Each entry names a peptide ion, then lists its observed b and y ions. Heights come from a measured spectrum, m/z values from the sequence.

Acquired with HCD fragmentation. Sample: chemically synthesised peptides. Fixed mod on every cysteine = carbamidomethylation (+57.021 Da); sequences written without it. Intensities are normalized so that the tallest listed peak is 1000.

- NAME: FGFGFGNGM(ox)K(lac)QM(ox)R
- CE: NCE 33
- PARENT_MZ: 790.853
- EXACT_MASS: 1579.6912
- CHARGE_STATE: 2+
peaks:
    175.119 [1000] (y1)
    205.097 [639] (b2)
    322.154 [158] (y2)
    352.166 [188] (b3)
    450.213 [104] (y3)
    513.229 [91] (y8^2+)
    650.329 [157] (y4)
    854.386 [159] (y6)
    1025.450 [164] (y8)
    1259.551 [135] (b11)

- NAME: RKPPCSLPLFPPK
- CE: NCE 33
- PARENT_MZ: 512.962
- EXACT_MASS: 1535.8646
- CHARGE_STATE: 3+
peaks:
    147.113 [363] (y1)
    191.632 [19] (b3^2+)
    244.166 [328] (y2)
    285.203 [48] (b2)
    320.173 [32] (b5^2+)
    341.218 [1000] (y3)
    349.715 [87] (y6^2+)
    363.689 [22] (b6^2+)
    420.231 [122] (b7^2+)
    468.758 [139] (b8^2+)
    488.287 [125] (y4)
    525.300 [263] (b9^2+)
    598.834 [157] (b10^2+)
    639.340 [25] (b5)
    698.424 [311] (y6)
    726.372 [30] (b6)
    839.456 [99] (b7)
    936.508 [22] (b8)
    1049.592 [88] (b9)
    1196.661 [35] (b10)

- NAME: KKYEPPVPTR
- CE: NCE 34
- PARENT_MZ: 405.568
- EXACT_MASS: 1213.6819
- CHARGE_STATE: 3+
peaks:
    129.102 [966] (b2^2+)
    175.119 [894] (y1)
    187.113 [63] (y3^2+)
    276.167 [61] (y2)
    323.682 [89] (b5^2+)
    372.208 [130] (b6^2+)
    373.219 [1000] (y3)
    472.288 [86] (y4)
    569.341 [270] (y5)
    646.356 [116] (b5)
    666.393 [56] (y6)

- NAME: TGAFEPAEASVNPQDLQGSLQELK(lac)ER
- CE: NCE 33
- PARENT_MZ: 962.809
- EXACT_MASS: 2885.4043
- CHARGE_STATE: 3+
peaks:
    175.119 [683] (y1)
    230.114 [217] (b3)
    304.162 [129] (y2)
    504.278 [145] (y3)
    506.225 [77] (b5)
    617.362 [137] (y4)
    746.404 [206] (y5)
    874.463 [172] (y6)
    963.500 [1000] (y16^2+)
    987.547 [149] (y7)
    1131.600 [629] (y9)
    1259.659 [344] (y10)
    1487.770 [130] (y12)

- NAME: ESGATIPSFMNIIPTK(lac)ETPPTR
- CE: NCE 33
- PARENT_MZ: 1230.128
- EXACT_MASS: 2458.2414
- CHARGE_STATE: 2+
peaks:
    175.119 [108] (y1)
    217.082 [37] (b2)
    274.103 [34] (b3)
    345.140 [49] (b4)
    446.188 [48] (b5)
    470.272 [223] (y4)
    559.272 [38] (b6)
    571.320 [121] (y5)
    700.362 [51] (y6)
    900.479 [44] (y7)
    1098.579 [1000] (y9)
    1211.663 [375] (y10)
    1324.747 [89] (y11)
    1438.790 [165] (y12)
    1569.830 [125] (y13)
    1716.899 [46] (y14)
    1803.931 [41] (y15)
    1900.984 [645] (y16)

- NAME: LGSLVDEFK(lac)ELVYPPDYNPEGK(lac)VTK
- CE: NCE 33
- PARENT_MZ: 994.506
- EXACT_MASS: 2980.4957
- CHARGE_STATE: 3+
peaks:
    147.113 [84] (y1)
    171.113 [20] (b2)
    248.160 [152] (y2)
    258.145 [114] (b3)
    347.229 [54] (y3)
    371.229 [74] (b4)
    415.735 [20] (y7^2+)
    470.297 [55] (b5)
    472.756 [9] (y8^2+)
    531.279 [31] (b9^2+)
    547.345 [24] (y4)
    585.324 [26] (b6)
    604.366 [107] (y5)
    660.328 [116] (y11^2+)
    708.854 [1000] (y12^2+)
    714.367 [40] (b7)
    733.409 [24] (y6)
    790.386 [22] (y13^2+)
    830.462 [382] (y7)
    861.435 [58] (b8)
    944.505 [101] (y8)
    1061.551 [54] (b9)
    1107.568 [101] (y9)
    1134.575 [25] (y18^2+)
    1190.594 [230] (b10)
    1222.595 [81] (y10)
    1303.678 [99] (b11)
    1319.648 [308] (y11)
    1402.746 [27] (b12)
    1416.701 [513] (y12)
    1579.764 [59] (y13)
    1678.832 [12] (y14)

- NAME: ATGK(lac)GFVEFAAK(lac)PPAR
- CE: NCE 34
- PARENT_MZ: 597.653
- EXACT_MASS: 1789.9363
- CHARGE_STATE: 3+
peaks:
    173.092 [27] (b2)
    175.119 [137] (y1)
    220.634 [117] (y4^2+)
    244.129 [31] (b5^2+)
    246.156 [16] (y2)
    320.692 [29] (y5^2+)
    343.209 [75] (y3)
    367.198 [11] (b7^2+)
    391.730 [9] (y7^2+)
    430.230 [30] (b4)
    440.262 [1000] (y4)
    487.251 [23] (b5)
    579.319 [25] (y10^2+)
    634.320 [71] (b6)
    640.378 [178] (y5)
    711.415 [455] (y6)
    733.388 [46] (b7)
    773.401 [10] (b14^2+)
    782.452 [284] (y7)
    862.430 [121] (b8)
    929.520 [140] (y8)
    1009.499 [22] (b9)
    1058.563 [27] (y9)
    1080.536 [24] (b10)

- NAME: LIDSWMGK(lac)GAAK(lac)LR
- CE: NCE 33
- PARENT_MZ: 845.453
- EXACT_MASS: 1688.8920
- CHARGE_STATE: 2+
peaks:
    175.119 [203] (y1)
    227.175 [150] (b2)
    288.203 [93] (y2)
    342.202 [90] (b3)
    429.234 [69] (b4)
    488.319 [95] (y3)
    538.300 [18] (y9^2+)
    559.356 [134] (y4)
    615.314 [28] (b5)
    630.393 [74] (y5)
    687.415 [515] (y6)
    887.531 [152] (y7)
    944.552 [1000] (y8)
    1075.593 [688] (y9)
    1261.672 [206] (y10)
    1348.704 [130] (y11)
    1463.731 [270] (y12)

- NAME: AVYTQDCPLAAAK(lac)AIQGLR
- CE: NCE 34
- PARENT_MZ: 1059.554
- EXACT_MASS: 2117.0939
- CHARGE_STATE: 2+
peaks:
    171.113 [150] (b2)
    175.119 [189] (y1)
    288.203 [25] (y2)
    334.176 [92] (b3)
    345.224 [143] (y3)
    435.224 [66] (b4)
    473.283 [172] (y4)
    563.282 [8] (b5)
    586.367 [126] (y5)
    657.404 [215] (y6)
    678.309 [19] (b6)
    857.520 [191] (y7)
    928.557 [377] (y8)
    999.595 [533] (y9)
    1070.632 [395] (y10)
    1183.716 [118] (y11)
    1280.769 [1000] (y12)

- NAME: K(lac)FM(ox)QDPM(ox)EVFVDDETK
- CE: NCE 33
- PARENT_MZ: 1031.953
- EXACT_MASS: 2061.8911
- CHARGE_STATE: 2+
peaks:
    147.113 [536] (y1)
    248.160 [388] (y2)
    348.192 [671] (b2)
    492.230 [490] (y4)
    495.227 [525] (b3)
    607.257 [406] (y5)
    706.325 [329] (y6)
    853.394 [296] (y7)
    1325.593 [1000] (y11)

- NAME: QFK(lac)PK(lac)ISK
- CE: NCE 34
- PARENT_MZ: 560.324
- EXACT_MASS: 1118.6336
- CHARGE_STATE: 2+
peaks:
    147.113 [152] (y1)
    234.145 [249] (y2)
    276.134 [73] (b2)
    287.155 [9] (b4^2+)
    322.703 [30] (y5^2+)
    347.229 [169] (y3)
    422.761 [55] (y6^2+)
    476.250 [67] (b3)
    496.295 [13] (y7^2+)
    547.345 [91] (y4)
    644.398 [1000] (y5)
    844.514 [182] (y6)
    991.582 [34] (y7)